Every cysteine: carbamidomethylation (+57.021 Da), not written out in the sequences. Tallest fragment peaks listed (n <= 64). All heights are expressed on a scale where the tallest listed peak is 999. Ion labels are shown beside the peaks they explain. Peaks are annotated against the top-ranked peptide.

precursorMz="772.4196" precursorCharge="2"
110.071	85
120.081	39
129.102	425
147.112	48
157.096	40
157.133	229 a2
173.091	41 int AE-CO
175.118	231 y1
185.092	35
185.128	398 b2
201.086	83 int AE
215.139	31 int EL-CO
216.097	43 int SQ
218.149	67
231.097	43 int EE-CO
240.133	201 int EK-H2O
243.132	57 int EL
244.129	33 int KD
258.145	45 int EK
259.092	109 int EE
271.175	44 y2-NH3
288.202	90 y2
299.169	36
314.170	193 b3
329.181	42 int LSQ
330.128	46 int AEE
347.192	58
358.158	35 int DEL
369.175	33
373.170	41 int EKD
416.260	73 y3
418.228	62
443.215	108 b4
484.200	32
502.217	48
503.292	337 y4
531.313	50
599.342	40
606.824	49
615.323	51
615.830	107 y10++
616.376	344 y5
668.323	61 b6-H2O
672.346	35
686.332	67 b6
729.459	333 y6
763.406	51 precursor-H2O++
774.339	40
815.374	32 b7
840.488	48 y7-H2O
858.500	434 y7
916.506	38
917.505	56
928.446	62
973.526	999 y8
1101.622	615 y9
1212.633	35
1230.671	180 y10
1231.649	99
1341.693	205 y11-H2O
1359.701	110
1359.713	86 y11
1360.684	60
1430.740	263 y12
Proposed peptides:
#1 LAEEKDELLSQIR, 99%
PTMs: none | Theoretical neutral mass: 1542.8253 Da | Share of listed intensity explained: 79% | Backbone bonds with an ion: 12 of 12 | Organism: Rattus norvegicus | Residues whose order the peaks leave open: none

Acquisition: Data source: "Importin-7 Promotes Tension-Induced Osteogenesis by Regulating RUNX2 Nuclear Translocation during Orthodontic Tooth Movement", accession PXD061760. Source organism: Rattus norvegicus. Protein digestion was performed with trypsin. Instrument used: Q Exactive. The software merged each recognised isotope cluster into one peak at charge 1.